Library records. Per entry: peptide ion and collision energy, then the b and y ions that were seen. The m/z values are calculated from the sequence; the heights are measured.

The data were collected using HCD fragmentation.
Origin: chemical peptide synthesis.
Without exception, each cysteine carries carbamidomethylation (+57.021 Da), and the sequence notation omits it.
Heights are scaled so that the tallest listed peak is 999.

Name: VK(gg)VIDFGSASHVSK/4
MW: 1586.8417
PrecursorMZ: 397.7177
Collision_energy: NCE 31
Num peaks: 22
147.113 320 y1
234.145 370 y2
235.640 60 y4²⁺
279.156 130 y5²⁺
307.159 50 y9³⁺
314.674 230 y6²⁺
333.213 190 y3
342.214 529 b2
358.190 400 y7²⁺
386.701 759 y8²⁺
441.282 619 b3
460.235 180 y9²⁺
470.272 290 y4
517.749 80 y10²⁺
554.366 150 b4
557.304 599 y5
628.341 539 y6
669.393 340 b5
715.373 330 y7
772.395 999 y8
919.463 80 y9
1034.490 80 y10

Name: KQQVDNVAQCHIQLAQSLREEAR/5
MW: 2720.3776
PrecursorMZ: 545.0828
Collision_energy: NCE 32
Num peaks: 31
175.119 130 y1
246.156 210 y2
257.161 40 b2
300.161 40 b5²⁺
357.182 50 b6²⁺
375.199 60 y3
385.219 140 b3
387.217 10 y6²⁺
406.717 50 b7²⁺
430.733 30 y7²⁺
484.288 100 b4
494.762 70 y8²⁺
504.241 20 y4
517.618 150 y13³⁺
530.281 130 y9²⁺
570.962 260 y14³⁺
586.823 150 y10²⁺
599.315 150 b5
613.648 80 y15³⁺
637.327 999 y16³⁺
650.852 410 y11²⁺
660.342 20 y5
670.350 80 y17³⁺
707.394 280 y12²⁺
713.358 340 b6
746.706 10 y19³⁺
775.924 260 y13²⁺
812.426 50 b7
855.939 200 y14²⁺
919.968 20 y15²⁺
955.487 30 y16²⁺

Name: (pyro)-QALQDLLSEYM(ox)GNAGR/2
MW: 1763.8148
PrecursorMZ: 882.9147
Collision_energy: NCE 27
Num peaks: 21
175.119 30 y1
232.140 110 y2
296.160 90 b3
303.178 90 y3
417.220 30 y4
424.219 160 b4
474.242 160 y5
539.246 999 b5
621.277 110 y6
652.330 490 b6
735.338 30 y13²⁺
765.414 160 b7
784.341 260 y7
791.880 10 y14²⁺
852.446 30 b8
913.383 180 y8
1000.415 859 y9
1113.499 410 y10
1226.583 80 y11
1341.610 120 y12
1533.689 10 b14

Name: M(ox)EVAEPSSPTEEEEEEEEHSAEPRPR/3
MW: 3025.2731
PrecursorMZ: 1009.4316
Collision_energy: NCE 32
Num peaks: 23
175.119 10 y1
272.172 40 y2
277.085 350 b2
376.154 450 b3
447.191 110 b4
525.326 220 y4
576.233 50 b5
733.337 10 y12²⁺
797.858 20 y13²⁺
812.437 20 y7
862.380 20 y14²⁺
926.901 40 y15²⁺
949.496 40 y8
991.422 10 y16²⁺
1078.539 20 y9
1090.472 120 y18²⁺
1133.988 60 y19²⁺
1177.504 60 y20²⁺
1207.581 20 y10
1226.031 999 y21²⁺
1290.552 80 y22²⁺
1326.071 290 y23²⁺
1375.605 80 y24²⁺

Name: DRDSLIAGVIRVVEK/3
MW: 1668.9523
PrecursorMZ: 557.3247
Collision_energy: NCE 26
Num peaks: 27
147.113 416 y1
272.135 24 b2
276.155 167 y2
350.685 48 b6²⁺
372.242 36 y6²⁺
375.224 24 y3
386.203 59 b7²⁺
387.162 36 b3
414.714 48 b8²⁺
450.287 119 y8²⁺
464.248 24 b9²⁺
474.292 12 y4
485.806 250 y9²⁺
587.278 393 b5
598.841 48 b11²⁺
630.393 71 y5
642.406 48 y12²⁺
648.375 143 b12²⁺
697.909 428 b13²⁺
699.919 48 y13²⁺
700.362 190 b6
743.477 119 y6
762.431 999 b14²⁺
828.421 119 b8
899.567 143 y8
927.489 36 b9
970.604 107 y9

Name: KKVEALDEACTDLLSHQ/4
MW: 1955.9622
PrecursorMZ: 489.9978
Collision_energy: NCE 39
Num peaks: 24
129.102 470 b2²⁺
147.076 400 y1
186.087 20 y3²⁺
242.629 40 y4²⁺
257.197 90 b2
284.135 899 y2
299.171 50 y5²⁺
335.218 30 b6²⁺
356.266 70 b3
371.167 999 y3
392.732 280 b7²⁺
457.253 290 b8²⁺
484.251 699 y4
492.772 110 b9²⁺
556.345 190 b5
572.787 40 b10²⁺
597.336 320 y5
669.429 160 b6
680.824 60 b12²⁺
712.362 190 y6
784.456 270 b7
813.410 120 y7
913.499 140 b8
984.536 140 b9

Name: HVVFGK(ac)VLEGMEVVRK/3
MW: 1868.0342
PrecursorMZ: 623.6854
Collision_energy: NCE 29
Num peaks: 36
147.113 80 y1
237.135 440 b2
303.214 80 y2
315.700 10 y5²⁺
336.203 100 b3
355.703 509 b6²⁺
381.221 50 y6²⁺
402.282 100 y3
405.237 210 b7²⁺
409.731 170 y7²⁺
461.779 110 b8²⁺
474.253 210 y8²⁺
483.271 60 b4
501.351 160 y4
526.300 20 b9²⁺
530.795 180 y9²⁺
540.293 50 b5
554.811 60 b10²⁺
580.329 50 y10²⁺
630.393 310 y5
665.382 50 y11²⁺
693.892 70 y12²⁺
710.398 819 b6
761.434 170 y6
767.427 160 y13²⁺
809.467 949 b7
816.961 480 y14²⁺
818.455 999 y7
861.972 20 b15²⁺
866.495 160 y15²⁺
922.551 130 b8
947.498 729 y8
1051.594 50 b9
1060.582 480 y9
1108.615 90 b10
1159.650 120 y10